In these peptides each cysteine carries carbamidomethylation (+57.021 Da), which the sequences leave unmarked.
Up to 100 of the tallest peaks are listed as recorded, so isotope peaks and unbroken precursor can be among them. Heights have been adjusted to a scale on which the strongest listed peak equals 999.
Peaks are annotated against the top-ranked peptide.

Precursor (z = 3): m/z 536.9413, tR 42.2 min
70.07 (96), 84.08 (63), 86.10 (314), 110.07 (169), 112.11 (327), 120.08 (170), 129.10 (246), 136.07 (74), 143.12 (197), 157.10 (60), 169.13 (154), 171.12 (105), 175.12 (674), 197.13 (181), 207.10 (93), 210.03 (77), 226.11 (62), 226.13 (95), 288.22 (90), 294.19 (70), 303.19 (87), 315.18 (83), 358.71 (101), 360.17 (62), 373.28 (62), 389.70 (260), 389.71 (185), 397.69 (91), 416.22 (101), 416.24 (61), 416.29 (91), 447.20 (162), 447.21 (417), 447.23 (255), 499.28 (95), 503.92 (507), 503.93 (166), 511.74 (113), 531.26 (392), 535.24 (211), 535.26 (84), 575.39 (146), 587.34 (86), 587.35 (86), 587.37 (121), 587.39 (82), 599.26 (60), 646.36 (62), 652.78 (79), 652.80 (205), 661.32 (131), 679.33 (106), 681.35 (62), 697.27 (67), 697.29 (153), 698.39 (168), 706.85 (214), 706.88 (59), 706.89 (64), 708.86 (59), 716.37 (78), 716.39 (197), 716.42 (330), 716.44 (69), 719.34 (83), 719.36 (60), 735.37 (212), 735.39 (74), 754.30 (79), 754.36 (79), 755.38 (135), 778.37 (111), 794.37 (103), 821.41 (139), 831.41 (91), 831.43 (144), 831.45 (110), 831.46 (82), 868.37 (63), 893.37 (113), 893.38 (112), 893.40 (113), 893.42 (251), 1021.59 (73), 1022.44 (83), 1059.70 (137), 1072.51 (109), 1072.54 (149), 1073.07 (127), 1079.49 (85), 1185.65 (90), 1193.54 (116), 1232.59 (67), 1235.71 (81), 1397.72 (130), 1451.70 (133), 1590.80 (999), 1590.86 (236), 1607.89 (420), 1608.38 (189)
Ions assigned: 70.07: imm P, 84.08: imm K-NH3, 136.07: imm Y, 175.12: y1+, 358.71: y7++, 447.23: b4+, 503.92: y14+++, 531.26: p-NH3+++, 661.32: b6+, 698.39: y7-H2O+, 708.86: b14-H2O++, 716.39: y7+, 755.38: y14++, 893.40: b8+
Best match: VSYPVDMTTKGTPGR, probability 0.80

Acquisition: Sampled organism(s): Streptomyces globisporus. Recorded for this sample: strain: M1 (rhizosphere isolate); material: mycelium (intracellular proteins); time: 3 days; extract: tryptic/Lys-C peptides of TCA-precipitated protein. Protein digestion was performed with trypsin. Acquisition instrument: TripleTOF 5600.